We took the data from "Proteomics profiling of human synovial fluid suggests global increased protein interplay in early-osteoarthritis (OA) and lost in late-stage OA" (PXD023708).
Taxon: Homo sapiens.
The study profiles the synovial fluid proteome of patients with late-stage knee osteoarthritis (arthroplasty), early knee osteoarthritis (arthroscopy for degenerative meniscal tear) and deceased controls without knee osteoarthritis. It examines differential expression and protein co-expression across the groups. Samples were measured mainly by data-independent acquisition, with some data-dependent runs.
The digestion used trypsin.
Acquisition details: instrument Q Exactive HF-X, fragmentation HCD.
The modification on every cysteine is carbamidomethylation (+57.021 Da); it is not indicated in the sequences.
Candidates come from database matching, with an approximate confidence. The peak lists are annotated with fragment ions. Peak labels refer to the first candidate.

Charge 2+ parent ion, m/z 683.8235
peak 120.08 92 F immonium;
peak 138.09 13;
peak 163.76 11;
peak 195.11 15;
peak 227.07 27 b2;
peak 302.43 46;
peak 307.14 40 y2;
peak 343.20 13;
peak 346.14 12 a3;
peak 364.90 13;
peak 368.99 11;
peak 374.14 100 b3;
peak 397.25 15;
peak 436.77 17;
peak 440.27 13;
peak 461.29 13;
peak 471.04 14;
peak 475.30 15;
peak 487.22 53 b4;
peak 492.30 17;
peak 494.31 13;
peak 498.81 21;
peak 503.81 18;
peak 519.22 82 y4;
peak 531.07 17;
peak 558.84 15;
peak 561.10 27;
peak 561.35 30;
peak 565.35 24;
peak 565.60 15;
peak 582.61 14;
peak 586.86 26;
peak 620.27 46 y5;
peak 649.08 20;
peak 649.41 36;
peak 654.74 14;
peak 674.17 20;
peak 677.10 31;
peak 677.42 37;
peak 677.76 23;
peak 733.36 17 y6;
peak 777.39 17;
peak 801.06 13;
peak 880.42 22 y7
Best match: EN(-nh3)FLFLTPDCK
Chance of being right: 70%
Not ruled out: other 30%
Precursor neutral mass: 1365.632 Da